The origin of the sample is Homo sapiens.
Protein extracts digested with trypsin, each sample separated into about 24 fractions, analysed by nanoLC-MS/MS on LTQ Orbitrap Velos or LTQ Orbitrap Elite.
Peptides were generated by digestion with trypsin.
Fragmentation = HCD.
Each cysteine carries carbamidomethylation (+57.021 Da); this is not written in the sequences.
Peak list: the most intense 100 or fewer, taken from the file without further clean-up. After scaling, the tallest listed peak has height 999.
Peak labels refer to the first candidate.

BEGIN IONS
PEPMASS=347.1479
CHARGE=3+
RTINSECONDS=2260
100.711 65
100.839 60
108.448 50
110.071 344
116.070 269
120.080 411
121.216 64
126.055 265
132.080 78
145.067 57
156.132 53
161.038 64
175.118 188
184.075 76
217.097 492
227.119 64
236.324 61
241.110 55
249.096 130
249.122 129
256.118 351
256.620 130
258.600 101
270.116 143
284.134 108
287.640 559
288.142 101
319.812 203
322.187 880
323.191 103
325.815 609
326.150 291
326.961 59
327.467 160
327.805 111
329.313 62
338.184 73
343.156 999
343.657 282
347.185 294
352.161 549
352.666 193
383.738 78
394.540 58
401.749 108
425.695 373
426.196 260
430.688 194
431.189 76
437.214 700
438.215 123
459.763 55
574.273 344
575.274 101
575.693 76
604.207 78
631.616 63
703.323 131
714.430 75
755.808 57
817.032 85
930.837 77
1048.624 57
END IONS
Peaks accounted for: {"110.071": "imm H", "120.080": "imm F", "175.118": "y1+", "284.134": "y6+++", "287.640": "y4++", "288.142": "y4++ isotope", "322.187": "y2+", "323.191": "y2+ isotope", "325.815": "parent-CH4SO+++", "326.150": "parent-CH4SO+++ isotope", "343.156": "y5-H2O++", "343.657": "y5-H2O++ isotope", "352.161": "y5++", "352.666": "y5++ isotope", "425.695": "y6++", "426.196": "y6++ isotope", "437.214": "y3+", "438.215": "y3+ isotope", "574.273": "y4+", "575.274": "y4+ isotope"}
Call: [+42.0106]-M[+15.9949]FEHDFR, 99%
Modifications: acetylation on the N-terminus and oxidation on M1 | Formula: C46H62N12O14S | Monoisotopic mass: 1038.4229 Da | Error: -1.0 ppm | Matched intensity: 60% | Bond coverage: 6 of 6 | Protein match: Versican core protein (VCAN, P13611) | Residues: 3232-3238 | Order not shown by the fragments: none